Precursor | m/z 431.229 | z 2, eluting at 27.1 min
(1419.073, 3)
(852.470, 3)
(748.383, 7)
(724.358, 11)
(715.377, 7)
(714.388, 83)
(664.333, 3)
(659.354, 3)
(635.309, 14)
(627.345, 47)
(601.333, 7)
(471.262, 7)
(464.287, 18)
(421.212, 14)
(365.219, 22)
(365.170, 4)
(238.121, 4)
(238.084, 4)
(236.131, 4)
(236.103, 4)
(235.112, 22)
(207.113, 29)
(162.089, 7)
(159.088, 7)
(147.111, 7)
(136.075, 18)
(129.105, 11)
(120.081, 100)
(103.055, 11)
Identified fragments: 147.111 -> y1 +K, 365.219 -> y3 +AF, 464.287 -> y4 +V, 627.345 -> y5 +Y, 714.388 -> y6 +S, 235.112 -> b2 +FS, 207.113 -> a2, 120.081 -> immonium F, 136.075 -> immonium Y
Top candidate: FSYVAFK 99%
Modified residues: none; Molecular formula: C44H60N8O10; Calculated monoisotopic mass: 860.4432 Da; Backbone bonds with an ion: 5 of 6; Stretches of unproven order: A5-F6

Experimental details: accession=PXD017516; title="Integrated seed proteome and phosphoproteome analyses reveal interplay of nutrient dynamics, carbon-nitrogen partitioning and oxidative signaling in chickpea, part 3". The sample was sourced from Cicer arietinum. The digestion used trypsin. Instrument of acquisition: TripleTOF 6600.